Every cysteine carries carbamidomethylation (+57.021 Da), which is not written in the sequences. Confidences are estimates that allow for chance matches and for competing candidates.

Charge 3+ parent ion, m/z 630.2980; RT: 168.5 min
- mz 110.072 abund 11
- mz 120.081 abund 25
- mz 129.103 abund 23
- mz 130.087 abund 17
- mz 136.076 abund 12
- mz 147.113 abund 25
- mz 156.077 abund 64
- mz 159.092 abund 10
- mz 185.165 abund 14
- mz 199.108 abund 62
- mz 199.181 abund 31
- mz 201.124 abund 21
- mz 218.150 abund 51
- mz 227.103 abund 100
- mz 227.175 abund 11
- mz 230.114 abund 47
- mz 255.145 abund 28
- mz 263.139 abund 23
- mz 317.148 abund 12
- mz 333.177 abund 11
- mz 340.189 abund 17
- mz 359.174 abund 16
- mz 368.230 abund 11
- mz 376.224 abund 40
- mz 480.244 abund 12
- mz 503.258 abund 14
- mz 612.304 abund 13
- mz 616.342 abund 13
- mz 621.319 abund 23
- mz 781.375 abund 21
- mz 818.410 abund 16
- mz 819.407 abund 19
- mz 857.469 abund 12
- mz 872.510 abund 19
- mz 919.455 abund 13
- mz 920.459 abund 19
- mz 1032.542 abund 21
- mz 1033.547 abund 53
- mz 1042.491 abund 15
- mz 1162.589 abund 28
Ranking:
* KVDPFDSSKSCASFDAK | favoured, 80%
Measured neutral mass: 1887.872 Da
Fragment assignments: {"120.08": "F immonium", "129.10": "y1-H2O", "130.09": "y1-NH3", "147.11": "y1", "201.12": "y2-NH3", "218.15": "y2", "333.18": "y3", "480.24": "y4"}

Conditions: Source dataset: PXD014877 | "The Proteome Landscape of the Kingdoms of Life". Experimental condition: organism: Gallus gallus; fraction: high-pH fraction 7. Enzymatic digestion was performed using trypsin. The fragmentation method was HCD, and the measurements were made on Q Exactive.